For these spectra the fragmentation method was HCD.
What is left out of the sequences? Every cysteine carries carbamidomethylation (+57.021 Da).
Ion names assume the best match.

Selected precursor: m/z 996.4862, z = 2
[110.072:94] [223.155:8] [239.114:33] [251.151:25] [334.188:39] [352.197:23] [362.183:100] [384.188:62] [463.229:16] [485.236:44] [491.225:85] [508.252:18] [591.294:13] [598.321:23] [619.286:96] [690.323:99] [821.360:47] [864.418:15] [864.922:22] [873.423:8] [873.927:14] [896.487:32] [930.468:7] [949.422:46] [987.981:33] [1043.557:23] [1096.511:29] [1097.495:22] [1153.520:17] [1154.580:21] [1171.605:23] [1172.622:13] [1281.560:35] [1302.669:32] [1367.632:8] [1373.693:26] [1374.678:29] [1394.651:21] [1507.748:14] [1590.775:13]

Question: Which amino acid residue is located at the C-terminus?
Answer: Aspartate, D.

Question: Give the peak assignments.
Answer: y_3 = 384.188; y_4 = 485.236; y_5 = 598.321; y_8 = 896.487; y_9 = 1043.557; y_10 = 1171.605; y_11 = 1302.669; y_12 = 1373.693; b_3 = 362.183; b_4 = 491.225; b_5 = 619.286; b_6 = 690.323; b_7 = 821.360; b_8 = 949.422; b_10 = 1153.520; b_11 = 1281.560; b_12 = 1394.651; b_13 = 1507.748; b_15²⁺ = 873.423; y_10-NH3 = 1154.580; b_14-H2O = 1590.775; b_15-H2O²⁺ = 864.418; b_15-NH3²⁺ = 864.922; a_3 = 334.188; a_4 = 463.229; a_5 = 591.294; prec-NH3²⁺ = 987.981; internal LH-CO = 223.155; internal TH = 239.114; internal LH = 251.151; internal LTH = 352.197; internal LHEQ = 508.252; imm H = 110.072; b_15²⁺+i = 873.927

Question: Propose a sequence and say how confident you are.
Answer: {"(-17.03)-QLHEQAMQFGQLLTHLD": "very strong, 99%"}

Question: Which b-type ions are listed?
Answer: b3, b4, b5, b6, b7, b8, b10, b11, b12, b13 and b15.